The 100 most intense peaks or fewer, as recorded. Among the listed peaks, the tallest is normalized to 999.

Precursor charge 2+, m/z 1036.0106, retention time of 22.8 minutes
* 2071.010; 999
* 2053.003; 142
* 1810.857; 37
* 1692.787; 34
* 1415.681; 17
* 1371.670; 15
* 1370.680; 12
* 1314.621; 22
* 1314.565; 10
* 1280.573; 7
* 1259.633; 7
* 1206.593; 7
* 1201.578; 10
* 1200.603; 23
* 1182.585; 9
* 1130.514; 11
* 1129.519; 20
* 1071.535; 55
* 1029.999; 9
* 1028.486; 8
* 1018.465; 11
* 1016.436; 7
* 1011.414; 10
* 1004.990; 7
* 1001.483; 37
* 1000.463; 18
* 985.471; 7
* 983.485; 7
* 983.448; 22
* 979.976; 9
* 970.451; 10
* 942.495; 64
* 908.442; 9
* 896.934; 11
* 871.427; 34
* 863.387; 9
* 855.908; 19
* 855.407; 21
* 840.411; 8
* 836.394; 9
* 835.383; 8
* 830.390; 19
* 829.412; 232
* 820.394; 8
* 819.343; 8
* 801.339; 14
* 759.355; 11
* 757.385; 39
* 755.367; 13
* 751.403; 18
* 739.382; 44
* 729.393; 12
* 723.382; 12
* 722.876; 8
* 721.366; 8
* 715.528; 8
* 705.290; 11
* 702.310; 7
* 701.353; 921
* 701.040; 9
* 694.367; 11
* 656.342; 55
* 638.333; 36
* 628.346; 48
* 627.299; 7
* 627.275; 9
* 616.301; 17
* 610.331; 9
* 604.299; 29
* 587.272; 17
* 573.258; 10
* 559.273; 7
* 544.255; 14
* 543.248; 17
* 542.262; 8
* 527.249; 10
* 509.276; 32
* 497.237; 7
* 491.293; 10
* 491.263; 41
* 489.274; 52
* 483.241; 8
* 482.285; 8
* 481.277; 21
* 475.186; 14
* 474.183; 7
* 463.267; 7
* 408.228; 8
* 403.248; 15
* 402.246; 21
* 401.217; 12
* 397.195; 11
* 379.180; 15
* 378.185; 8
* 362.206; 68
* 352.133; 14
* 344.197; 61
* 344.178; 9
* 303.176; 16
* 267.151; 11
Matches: {"LFTFFTNEELQPDSVQR": "firm, 99%"}
PTMs: none
Monoisotopic mass: 2070.0058 Da
Error: +0.4 ppm
Intensity explained: 81%
Bonds covered: 14 of 16
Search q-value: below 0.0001
Source protein: Metal resistance protein YCF1 (YCF1, P39109)
Species: Saccharomyces cerevisiae
Measured neutral mass: 2070.007 Da
Order not fixed by the main ion series: L1-F2, Q16-R17
Explained peaks: 303.176 y2 | 344.197 b3-H2O | 362.206 b3 | 402.246 y3 | 474.183 internal TNEE | 481.277 a4 | 482.285 a4 13C | 489.274 y4 | 491.263 b4-H2O | 497.237 internal TFFT | 509.276 b4 | 587.272 y5-NH3 | 604.299 y5 | 628.346 a5 | 638.333 b5-H2O | 656.342 b5 | 701.353 y6 | 729.393 a6 | 739.382 b6-H2O | 757.385 b6 | 829.412 y7 | 855.407 y14²⁺ | 855.908 y14²⁺ 13C | 871.427 b7 | 896.934 y15-H2O²⁺ | 942.495 y8 | 970.451 y16-H2O²⁺ | 983.448 b8-NH3 | 1000.463 b8 | 1071.535 y9 | 1129.519 b9 | 1130.514 b9 13C | 1182.585 y10-H2O | 1200.603 y10 | 1314.621 y11 | 1370.680 b11 | 1415.681 y12 | 1692.787 y14-NH3 | 1810.857 y15 | 2071.010 precursor

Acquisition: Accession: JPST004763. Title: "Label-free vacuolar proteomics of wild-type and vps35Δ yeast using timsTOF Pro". Organism: Saccharomyces cerevisiae. The digesting enzyme was trypsin. Tandem mass spectra were obtained on timsTOF Pro.